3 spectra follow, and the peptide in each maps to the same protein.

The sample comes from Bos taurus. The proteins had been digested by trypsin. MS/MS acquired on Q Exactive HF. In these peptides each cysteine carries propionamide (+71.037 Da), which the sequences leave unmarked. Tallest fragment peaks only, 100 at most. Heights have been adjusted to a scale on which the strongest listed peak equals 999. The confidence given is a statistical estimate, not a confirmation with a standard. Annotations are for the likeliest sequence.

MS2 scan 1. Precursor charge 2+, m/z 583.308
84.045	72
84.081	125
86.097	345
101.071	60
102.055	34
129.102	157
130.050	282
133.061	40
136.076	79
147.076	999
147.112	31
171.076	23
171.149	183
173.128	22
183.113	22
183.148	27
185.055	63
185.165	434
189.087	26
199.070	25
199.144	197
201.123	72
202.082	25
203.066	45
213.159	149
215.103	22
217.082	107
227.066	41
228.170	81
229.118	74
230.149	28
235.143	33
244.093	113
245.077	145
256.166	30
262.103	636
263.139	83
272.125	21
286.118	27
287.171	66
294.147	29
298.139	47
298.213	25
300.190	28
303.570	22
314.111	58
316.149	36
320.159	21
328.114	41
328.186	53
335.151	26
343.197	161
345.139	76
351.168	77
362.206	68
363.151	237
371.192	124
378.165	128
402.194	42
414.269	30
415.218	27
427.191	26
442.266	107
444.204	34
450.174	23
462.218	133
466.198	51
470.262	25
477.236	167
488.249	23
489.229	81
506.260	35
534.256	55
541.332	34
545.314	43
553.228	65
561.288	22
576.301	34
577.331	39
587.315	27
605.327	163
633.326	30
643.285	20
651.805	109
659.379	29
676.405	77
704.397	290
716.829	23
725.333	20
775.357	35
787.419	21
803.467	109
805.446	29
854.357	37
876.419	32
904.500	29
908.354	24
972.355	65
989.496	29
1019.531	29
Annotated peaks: 147.076 y1, 262.103 y2, 363.151 y3, 462.218 y4, 561.288 y5, 228.170 b2, 343.197 b3, 442.266 b4, 605.327 b5, 704.397 b6, 803.467 b7, 1019.531 b9, 130.050 y1-NH3, 244.093 y2-H2O, 245.077 y2-NH3, 345.139 y3-H2O, 444.204 y4-H2O, 587.315 b5-H2O, 414.269 a4, 577.331 a5, 676.405 a6, 171.149 int. VV-CO, 173.128 int. VT-CO, 183.113 int. VT-H2O, 189.087 int. TD-CO, 199.070 int. TD-H2O, 199.144 int. VV, 201.123 int. VT, 215.103 int. DV, 217.082 int. TD, 235.143 int. VY-CO, 263.139 int. VY, 298.139 int. VTD-H2O, 300.190 int. VVT, 316.149 int. VTD, 362.206 int. VYV, 378.165 int. DVY, 415.218 int. VVTD, 477.236 int. DVYV, 506.260 int. KDVY, 84.045 immonium Q-NH3, 84.081 immonium K-NH3, 101.071 immonium Q, 136.076 immonium Y
Top hit: VKDVYVVTDQ
Estimated probability: 0.99
Next best: -

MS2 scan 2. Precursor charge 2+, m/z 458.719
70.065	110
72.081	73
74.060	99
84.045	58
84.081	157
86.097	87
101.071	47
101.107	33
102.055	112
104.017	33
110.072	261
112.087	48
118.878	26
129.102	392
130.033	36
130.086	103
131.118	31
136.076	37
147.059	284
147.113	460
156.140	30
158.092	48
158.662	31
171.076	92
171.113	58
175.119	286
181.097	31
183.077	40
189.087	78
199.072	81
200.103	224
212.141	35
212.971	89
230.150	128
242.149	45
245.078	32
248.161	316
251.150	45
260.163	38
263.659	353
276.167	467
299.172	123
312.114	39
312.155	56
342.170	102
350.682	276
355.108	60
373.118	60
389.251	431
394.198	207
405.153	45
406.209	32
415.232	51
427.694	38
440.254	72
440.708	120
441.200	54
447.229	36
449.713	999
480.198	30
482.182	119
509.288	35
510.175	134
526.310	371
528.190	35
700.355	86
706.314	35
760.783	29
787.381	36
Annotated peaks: 175.119 y1, 276.167 y2, 389.251 y3, 526.310 y4, 263.659 y4²⁺, 700.355 y5, 350.682 y5²⁺, 394.198 y6²⁺, 528.190 b4, 158.092 y1-NH3, 509.288 y4-NH3, 342.170 y5-NH3²⁺, 199.072 b2-H2O, 373.118 b3-H2O, 510.175 b4-H2O, 102.055 a1, 189.087 a2, 449.713 precursor-H2O²⁺, 251.150 int. HI, 312.114 int. CH, 74.060 immonium T, 84.045 immonium E-H2O, 86.097 immonium L/I, 110.072 immonium H, 112.087 immonium R-NH3
Top hit: ESCHITR
Estimated probability: 0.99
Next best: -

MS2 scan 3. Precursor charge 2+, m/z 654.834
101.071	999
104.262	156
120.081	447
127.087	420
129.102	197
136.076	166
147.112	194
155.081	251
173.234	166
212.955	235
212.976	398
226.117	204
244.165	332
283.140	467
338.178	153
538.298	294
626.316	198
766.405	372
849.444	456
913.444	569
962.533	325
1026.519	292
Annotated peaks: 338.178 y2, 538.298 y4, 766.405 y6, 913.444 y7, 1026.519 y8, 626.316 y10²⁺, 155.081 b2, 283.140 b3, 849.444 y7-CH4SO, 962.533 y8-CH4SO, 127.087 a2, 226.117 int. PQ, 101.071 immonium Q, 136.076 immonium Y
Top hit: GPQIM(+15.99)EVTVYR
Estimated probability: 0.99
Next best: -

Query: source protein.
Transmembrane glycoprotein NMB (GPNMB, A0AAA9T0T2).

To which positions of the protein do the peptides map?
GPQIMEVTVYR (226-236), VKDVYVVTDQ (248-257), ESCHITR (375-381).

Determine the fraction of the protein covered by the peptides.
Sequence coverage: 28/580 residues, 5%.